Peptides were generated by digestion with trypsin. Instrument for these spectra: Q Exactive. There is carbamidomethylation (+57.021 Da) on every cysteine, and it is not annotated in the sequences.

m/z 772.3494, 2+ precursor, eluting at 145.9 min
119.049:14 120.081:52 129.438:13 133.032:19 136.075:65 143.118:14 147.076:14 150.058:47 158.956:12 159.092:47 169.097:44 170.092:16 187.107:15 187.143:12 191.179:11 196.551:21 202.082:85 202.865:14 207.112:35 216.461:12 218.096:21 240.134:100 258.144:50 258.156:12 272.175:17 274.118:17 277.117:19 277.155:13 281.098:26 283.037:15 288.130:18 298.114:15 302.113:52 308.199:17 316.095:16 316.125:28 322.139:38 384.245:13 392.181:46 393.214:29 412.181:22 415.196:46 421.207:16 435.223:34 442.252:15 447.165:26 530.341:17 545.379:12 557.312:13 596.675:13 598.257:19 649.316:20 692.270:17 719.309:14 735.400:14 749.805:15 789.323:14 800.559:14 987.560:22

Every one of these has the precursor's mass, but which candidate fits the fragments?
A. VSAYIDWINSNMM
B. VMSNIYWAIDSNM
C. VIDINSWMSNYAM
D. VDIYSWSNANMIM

A, which is VSAYIDWINSNMM.

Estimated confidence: 0.99
Ion assignments: 150.058 [y1], 281.098 [y2], 187.107 [b2], 258.144 [b3], 421.207 [b4], 649.316 [b6], 692.270 [y6-NH3], 169.097 [b2-H2O], 240.134 [b3-H2O], 393.214 [a4], 298.114 [internal NSN-H2O], 316.125 [internal NSN], 322.139 [internal SAY], 392.181 [internal YID], 415.196 [internal IDW], 435.223 [internal SAYI], 447.165 [internal NSNM], 136.075 [imm Y], 159.092 [imm W]